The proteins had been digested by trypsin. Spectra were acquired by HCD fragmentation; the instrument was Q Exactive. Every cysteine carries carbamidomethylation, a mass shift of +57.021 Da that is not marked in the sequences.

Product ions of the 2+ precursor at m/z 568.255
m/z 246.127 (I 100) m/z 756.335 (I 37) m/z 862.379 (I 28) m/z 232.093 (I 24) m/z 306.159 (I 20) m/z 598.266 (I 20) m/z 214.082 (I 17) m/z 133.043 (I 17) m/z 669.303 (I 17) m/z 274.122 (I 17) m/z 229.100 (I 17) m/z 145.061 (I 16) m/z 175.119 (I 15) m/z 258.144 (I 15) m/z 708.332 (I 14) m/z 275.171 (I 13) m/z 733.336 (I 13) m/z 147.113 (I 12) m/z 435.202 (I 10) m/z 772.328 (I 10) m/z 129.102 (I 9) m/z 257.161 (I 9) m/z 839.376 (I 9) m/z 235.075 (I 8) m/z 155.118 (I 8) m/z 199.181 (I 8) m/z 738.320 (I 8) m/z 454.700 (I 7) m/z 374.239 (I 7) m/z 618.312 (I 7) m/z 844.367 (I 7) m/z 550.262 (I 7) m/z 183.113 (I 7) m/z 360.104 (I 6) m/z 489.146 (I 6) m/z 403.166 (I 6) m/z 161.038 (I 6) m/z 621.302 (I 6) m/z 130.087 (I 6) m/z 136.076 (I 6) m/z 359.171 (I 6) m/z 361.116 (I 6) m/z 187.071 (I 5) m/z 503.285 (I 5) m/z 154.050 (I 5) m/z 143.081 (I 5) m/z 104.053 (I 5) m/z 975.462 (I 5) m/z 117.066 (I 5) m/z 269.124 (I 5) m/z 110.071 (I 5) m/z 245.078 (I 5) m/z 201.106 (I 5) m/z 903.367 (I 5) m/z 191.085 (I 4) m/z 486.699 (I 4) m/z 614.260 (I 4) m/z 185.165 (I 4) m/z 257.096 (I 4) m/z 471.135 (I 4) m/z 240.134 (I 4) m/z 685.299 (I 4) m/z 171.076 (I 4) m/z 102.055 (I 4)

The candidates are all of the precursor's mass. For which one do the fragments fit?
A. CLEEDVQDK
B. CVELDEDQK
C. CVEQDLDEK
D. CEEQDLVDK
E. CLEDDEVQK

CLEDDEVQK, choice E.

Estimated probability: 0.90
Fragment matches:
ion	m/z
imm. E	102.055
y1-18	129.102
y1-17	130.087
a1	133.043
y1	147.113
a2	246.127
y2-18	257.161
y2-17	258.144
b2	274.122
y2	275.171
internal EDD	360.104
y3	374.239
b3	403.166
internal EDDE	489.146
y4	503.285
y5	618.312
y6	733.336
y7-18	844.367
y7	862.379
y8	975.462